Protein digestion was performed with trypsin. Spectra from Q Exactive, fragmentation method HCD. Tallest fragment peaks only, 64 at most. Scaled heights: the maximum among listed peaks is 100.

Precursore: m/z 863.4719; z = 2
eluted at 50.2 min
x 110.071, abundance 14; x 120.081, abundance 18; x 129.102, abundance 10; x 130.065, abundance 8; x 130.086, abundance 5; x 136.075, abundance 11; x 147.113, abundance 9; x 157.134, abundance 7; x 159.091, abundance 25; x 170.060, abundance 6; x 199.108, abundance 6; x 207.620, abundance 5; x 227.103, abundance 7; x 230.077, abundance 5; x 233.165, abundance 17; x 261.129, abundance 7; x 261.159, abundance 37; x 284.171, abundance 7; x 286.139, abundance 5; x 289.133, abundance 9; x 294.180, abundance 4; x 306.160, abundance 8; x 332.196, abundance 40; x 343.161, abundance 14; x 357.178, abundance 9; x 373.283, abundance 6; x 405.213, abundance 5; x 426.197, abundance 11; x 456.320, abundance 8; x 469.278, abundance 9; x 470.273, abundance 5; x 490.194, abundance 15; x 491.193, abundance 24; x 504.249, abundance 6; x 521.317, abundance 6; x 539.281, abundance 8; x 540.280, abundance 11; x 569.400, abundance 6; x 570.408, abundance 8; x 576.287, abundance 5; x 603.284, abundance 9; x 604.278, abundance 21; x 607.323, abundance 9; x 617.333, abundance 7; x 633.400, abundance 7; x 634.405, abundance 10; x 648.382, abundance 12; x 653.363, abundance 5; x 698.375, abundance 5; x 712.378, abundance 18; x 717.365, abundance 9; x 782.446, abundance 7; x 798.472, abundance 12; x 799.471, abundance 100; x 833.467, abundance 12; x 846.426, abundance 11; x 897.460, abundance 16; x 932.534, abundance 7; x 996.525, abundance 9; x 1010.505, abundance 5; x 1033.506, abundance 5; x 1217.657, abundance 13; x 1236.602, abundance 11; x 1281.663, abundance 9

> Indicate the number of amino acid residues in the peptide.
Peptide length = 16 residues.

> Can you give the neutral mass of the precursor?
Neutral mass: 1724.929 Da; formula: (m/z − 1.00728) × 2.

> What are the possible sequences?
IFAIGDIVGQPM[+15.9949]LAHK
Probability correct: 95%

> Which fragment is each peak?
b3 332.20, b2 261.16, y6 712.38, F immonium 120.08, a2 233.17, y8 897.46, H immonium 110.07, y12-CH4SO 1217.66, y6-CH4SO 648.38, y8-CH4SO 833.47, y1-H2O 129.10, y9 996.53, int AIGD 357.18, y12 1281.66, y1 147.11, y2 284.17, y9-CH4SO 932.53, b6 617.33, int IGD 286.14, y1-NH3 130.09

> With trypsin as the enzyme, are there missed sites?
No missed sites.

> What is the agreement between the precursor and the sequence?
From the calculated m/z, 863.4715, an error of +0.5 ppm follows.

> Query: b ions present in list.
b2, b3 and b6.